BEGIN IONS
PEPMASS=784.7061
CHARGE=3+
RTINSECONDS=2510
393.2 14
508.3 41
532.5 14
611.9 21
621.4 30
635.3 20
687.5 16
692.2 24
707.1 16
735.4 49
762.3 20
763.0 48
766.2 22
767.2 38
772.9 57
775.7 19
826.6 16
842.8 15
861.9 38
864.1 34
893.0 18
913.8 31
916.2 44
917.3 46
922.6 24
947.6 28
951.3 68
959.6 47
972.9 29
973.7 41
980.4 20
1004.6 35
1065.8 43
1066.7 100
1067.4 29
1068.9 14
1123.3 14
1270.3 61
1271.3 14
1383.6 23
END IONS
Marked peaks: {"393.2": "y3 +FAR", "508.3": "y4 +D", "621.4": "y5 +I", "735.4": "y6 +N", "951.3": "y8 +SE", "635.3": "y11 2+ +GFL", "861.9": "y15 2+", "1004.6": "y18 2+ +DGI", "1068.9": "y20 2+ +GA", "767.2": "b8", "922.6": "b18 2+", "980.4": "b19 2+ +D", "1383.6": "b14-H2O", "692.2": "b14-H2O 2+", "913.8": "b18-H2O 2+", "864.1": "y7 or b9"}
Putative IDs:
  ESGADGIHPGYGFLSENIDFAR | high
Modified residues: none
Chemical formula: C104H150N28O35
Matched intensity: 39%
Organism: Trichococcus patagoniensis
Observed mass: 2351.096 Da
Order not shown by the fragments: E1-S2, G3-A4, D5-I7, P9-Y11, G12-L14, S15-E16, F20-R22

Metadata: Taxonomy: Trichococcus patagoniensis. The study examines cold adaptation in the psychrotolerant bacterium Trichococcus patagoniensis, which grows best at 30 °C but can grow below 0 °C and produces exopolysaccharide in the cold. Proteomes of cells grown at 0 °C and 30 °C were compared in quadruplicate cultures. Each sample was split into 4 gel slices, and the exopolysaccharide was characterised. Conditions of this sample: strain: DSM 18806T; material: cells; treatment: growth at 30 °C; extract: French press lysate, in-gel tryptic digest; fraction: gel slice a. Digestion: trypsin. The fragmentation method was CID, and the measurements were made on LTQ Orbitrap. The fragment scans are low resolution (about ±0.5 m/z).